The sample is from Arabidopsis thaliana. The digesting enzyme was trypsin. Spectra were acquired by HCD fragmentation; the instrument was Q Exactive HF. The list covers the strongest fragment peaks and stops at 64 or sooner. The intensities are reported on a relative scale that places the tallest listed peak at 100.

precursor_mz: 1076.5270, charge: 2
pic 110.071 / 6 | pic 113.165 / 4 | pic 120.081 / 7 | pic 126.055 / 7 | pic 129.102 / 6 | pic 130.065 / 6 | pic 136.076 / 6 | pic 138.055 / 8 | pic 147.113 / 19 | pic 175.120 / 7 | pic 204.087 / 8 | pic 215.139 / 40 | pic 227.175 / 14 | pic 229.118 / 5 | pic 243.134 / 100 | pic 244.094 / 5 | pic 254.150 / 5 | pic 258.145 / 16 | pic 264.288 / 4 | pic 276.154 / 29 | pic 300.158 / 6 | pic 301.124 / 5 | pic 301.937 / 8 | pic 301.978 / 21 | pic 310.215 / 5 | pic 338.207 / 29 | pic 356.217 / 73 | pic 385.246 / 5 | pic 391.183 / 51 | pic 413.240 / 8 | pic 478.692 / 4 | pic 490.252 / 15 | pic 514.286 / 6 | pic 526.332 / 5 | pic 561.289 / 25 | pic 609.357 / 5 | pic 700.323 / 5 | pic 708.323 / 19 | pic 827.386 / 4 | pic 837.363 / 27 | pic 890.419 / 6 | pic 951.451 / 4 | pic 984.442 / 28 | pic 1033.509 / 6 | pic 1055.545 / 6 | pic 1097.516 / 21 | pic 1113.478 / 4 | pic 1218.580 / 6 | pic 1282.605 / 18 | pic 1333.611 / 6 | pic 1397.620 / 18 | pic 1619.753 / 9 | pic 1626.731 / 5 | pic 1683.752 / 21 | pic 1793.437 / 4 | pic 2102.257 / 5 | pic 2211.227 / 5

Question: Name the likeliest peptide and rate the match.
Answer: EIILGTQDGQLFEM(+15.99)AVDEK
Probability: 99%

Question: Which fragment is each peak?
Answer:
- 120.081: immonium F
- 129.102: y1-H2O
- 147.113: y1
- 215.139: a2
- 227.175: int. II
- 243.134: b2
- 244.094: int. QD
- 258.145: y2-H2O
- 276.154: y2
- 338.207: b3-H2O
- 356.217: b3
- 385.246: int. ILGT
- 391.183: y3
- 490.252: y4
- 526.332: b5
- 561.289: y5
- 609.357: b6-H2O
- 708.323: y6
- 837.363: y7
- 890.419: y16-NH3²⁺
- 984.442: y8
- 1055.545: b10
- 1097.516: y9
- 1282.605: y11
- 1397.620: y12
- 1619.753: y15-CH4SO
- 1626.731: y14
- 1683.752: y15